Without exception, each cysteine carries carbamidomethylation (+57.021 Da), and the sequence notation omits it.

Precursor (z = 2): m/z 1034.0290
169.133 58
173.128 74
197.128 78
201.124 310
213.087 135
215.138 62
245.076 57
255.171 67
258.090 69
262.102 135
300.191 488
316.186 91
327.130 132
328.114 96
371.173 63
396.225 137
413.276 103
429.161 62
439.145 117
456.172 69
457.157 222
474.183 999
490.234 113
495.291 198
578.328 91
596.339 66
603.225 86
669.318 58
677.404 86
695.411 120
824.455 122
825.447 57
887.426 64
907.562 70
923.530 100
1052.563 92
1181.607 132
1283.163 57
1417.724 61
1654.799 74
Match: TVVIPGIQVTVEVEEPDNE
Confidence: 0.85
Molecular formula: C90H147N21O34
Monoisotopic mass: 2066.0419 Da
Precursor mass error: +0.7 ppm
Backbone bonds with an ion: 7 of 18
Source protein: Ribosomal protein S20 (GL50803_006022, A8B4G0)
Location: 108-126
Organism: Giardia intestinalis
Observed mass: 2066.043 Da
Annotation:
262.10,y2
474.18,y4
603.23,y5
201.12,b2
300.19,b3
413.28,b4
907.56,b9
245.08,y2-NH3
456.17,y4-H2O
457.16,y4-NH3
173.13,a2
213.09,internal-PD
327.13,internal-PDN
396.23,internal-PGIQ
495.29,internal-PGIQV
596.34,internal-PGIQVT

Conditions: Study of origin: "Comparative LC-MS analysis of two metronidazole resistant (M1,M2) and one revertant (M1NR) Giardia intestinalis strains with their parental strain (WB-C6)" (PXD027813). The sample was obtained from Giardia lamblia ATCC 50803. Recorded for this sample: material: trophozoite cells; medium: TYI-S-33; strain: WB-C6; genotype: parental, metronidazole sensitive. Protease for the digest: trypsin. MS2 spectra: HCD, acquired on Q Exactive Plus.